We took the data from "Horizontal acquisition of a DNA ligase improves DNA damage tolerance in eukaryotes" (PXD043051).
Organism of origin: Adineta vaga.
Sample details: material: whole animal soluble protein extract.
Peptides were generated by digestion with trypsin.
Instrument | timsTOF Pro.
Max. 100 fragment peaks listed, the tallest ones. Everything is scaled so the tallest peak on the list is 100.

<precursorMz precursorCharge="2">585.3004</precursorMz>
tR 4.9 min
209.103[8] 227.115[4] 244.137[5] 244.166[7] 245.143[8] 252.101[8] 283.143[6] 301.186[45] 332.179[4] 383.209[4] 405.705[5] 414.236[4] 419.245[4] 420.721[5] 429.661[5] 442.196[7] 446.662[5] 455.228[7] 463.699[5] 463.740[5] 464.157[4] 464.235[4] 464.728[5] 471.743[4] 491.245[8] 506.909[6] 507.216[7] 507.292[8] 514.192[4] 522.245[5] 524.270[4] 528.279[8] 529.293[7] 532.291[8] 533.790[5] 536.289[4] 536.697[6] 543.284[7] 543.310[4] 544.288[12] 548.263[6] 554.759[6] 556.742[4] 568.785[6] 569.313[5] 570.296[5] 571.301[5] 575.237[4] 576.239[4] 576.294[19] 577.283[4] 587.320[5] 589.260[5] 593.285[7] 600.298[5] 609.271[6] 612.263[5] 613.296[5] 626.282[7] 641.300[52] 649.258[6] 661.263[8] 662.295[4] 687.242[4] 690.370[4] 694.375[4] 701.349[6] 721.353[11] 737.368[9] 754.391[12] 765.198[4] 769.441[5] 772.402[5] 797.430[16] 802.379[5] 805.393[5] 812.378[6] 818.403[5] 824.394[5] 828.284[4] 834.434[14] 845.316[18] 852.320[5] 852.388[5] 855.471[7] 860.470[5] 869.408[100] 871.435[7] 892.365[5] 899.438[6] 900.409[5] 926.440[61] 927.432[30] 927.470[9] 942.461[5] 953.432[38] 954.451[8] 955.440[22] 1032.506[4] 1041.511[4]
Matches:
* SRPQGDLDGPK (prob. 99%)
Mods: none
Chemical formula: C48H80N16O18
Calculated mass: 1168.5836 Da
Cleavages seen: 6 of 10
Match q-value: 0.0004
Protein: Malic enzyme (EDS130_LOCUS8638, A0A813XLK7)
Location: 380-390
Precursor neutral mass: 1168.586 Da
What each peak is:
227.115 → b2-17
244.137 → b2
244.166 → y2
301.186 → y3
463.740 → y9(2+)
529.293 → y5
576.294 → precursor-18(2+)
626.282 → int PQGDLD
641.300 → b6
701.349 → y7
737.368 → b7-17
754.391 → b7
812.378 → y8-17
852.388 → b8-17
869.408 → b8
926.440 → b9